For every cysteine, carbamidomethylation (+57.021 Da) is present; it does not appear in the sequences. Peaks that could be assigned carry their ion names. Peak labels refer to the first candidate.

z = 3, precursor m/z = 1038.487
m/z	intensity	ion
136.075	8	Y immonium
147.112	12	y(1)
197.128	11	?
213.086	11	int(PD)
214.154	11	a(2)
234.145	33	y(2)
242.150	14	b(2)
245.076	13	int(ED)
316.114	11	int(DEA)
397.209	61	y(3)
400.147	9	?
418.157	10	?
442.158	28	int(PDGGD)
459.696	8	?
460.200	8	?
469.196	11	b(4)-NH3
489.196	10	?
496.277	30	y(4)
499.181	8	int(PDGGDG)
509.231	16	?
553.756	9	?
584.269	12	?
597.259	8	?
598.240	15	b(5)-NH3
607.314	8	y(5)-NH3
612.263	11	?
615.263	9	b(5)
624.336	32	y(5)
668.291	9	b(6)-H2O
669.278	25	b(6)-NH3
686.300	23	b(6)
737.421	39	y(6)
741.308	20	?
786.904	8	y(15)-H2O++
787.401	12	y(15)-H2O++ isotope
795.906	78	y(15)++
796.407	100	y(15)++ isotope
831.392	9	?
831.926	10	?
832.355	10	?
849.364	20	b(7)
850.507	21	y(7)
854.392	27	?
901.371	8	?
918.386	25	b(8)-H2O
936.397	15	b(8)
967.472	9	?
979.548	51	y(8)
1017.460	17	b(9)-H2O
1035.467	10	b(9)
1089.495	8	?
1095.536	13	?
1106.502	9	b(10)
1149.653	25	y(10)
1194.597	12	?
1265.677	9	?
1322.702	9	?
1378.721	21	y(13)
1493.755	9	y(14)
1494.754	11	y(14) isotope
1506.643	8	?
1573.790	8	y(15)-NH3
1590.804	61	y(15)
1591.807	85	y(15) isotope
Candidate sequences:
- QIEDEAYSVASDSGAPDGGDGIEILQVYSK [99%]
Formula: C133H205N33O53
Calculated monoisotopic mass: 3112.4360 Da
Explained intensity: 79%
Cleavages seen: 19 of 29
Source protein: WPP domain-containing protein (KIW84_051413, A0A9D4WM09)
Observed mass: 3112.439 Da
Residues whose order the peaks leave open: Q1-I2, E3-E5, S11-A15, G18-D20, G21-I22

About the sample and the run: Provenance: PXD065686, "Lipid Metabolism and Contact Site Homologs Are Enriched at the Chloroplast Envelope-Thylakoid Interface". Biological source: Lathyrus oleraceus. Recorded for this sample: material: chloroplast membrane fraction; extract: sucrose gradient membrane fraction, in-gel tryptic digest. Cleavage enzyme: trypsin. The peptides were measured on Orbitrap Eclipse.